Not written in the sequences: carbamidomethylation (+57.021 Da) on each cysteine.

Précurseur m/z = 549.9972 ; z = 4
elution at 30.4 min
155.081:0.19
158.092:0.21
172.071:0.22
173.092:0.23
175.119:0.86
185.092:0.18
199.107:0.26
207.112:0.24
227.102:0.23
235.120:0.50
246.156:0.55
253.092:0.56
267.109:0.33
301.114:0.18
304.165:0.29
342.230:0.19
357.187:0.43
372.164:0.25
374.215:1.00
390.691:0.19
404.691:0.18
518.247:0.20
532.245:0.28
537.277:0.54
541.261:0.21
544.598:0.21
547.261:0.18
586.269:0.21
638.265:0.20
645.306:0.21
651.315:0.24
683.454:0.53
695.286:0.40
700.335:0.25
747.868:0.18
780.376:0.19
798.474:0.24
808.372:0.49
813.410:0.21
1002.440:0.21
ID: YAHEHGIPHETCNNYQAR
Posterior probability: 99%
Modifications: only the fixed ones
Formula: C93H133N31O30S
Monoisotopic mass: 2195.9555 Da
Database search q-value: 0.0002
Organism: Caenorhabditis elegans
Observed mass: 2195.960 Da
Order taken from the database: Y1-H3, E4-H5, P8-E10, T11-N13
Ions assigned: 158.092 (y1-NH3) | 175.119 (y1) | 207.112 (a2) | 235.120 (int. PH) | 246.156 (y2) | 267.109 (int. HE) | 357.187 (y3-NH3) | 372.164 (b3) | 374.215 (y3) | 404.691 (b7^2) | 537.277 (y4) | 586.269 (b10^2) | 638.265 (b5) | 651.315 (y5) | 695.286 (b6) | 780.376 (a7) | 808.372 (b7)

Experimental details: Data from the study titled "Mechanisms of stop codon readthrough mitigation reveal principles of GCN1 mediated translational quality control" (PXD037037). The study covers Caenorhabditis elegans and Homo sapiens. Cleavage enzyme: trypsin. The mass spectrometer used was Q Exactive HF, with HCD as the fragmentation method.